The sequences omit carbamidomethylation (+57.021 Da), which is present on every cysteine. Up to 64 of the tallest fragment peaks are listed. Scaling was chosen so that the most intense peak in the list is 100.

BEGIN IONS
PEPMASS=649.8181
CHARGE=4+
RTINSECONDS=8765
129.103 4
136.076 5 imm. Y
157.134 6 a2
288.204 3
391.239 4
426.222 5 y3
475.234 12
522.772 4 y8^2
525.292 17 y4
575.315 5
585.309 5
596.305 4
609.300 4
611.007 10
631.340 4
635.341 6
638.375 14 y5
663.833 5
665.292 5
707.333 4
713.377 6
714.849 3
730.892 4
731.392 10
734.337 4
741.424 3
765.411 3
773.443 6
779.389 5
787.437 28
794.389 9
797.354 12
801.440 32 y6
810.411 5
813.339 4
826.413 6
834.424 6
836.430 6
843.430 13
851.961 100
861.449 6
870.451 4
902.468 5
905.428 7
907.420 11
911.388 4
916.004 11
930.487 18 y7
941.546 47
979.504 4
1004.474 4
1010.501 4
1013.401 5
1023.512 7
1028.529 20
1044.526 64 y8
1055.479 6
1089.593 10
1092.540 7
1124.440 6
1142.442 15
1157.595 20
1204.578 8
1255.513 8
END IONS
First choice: ALETNPHDTM[+15.9949]AELLNEYIVNHR (90%)
Formula: C111H174N32O38S
Theoretical neutral mass: 2595.2388 Da
Intensity explained: 24%
Bond coverage: 6 of 21
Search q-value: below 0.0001
Protein's organism: Toxoplasma gondii
Order taken from the database: A1-L14, N20-R22

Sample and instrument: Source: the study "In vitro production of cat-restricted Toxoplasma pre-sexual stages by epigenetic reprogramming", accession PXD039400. The study covers Homo sapiens and Toxoplasma gondii RH. The sample: strain: RH AP2XII-1 mAID / AP2XI-2 mAID; material: infected human foreskin fibroblast cells; genotype: AP2XII-1 and AP2XI-2 conditional double knockdown (auxin-inducible degron); treatment: indole-3-acetic acid (AP2 depletion); time: 48 h; medium: DMEM with 10% fetal bovine serum. The peptides result from digestion with trypsin. Measurements were performed with Q Exactive HF as the instrument.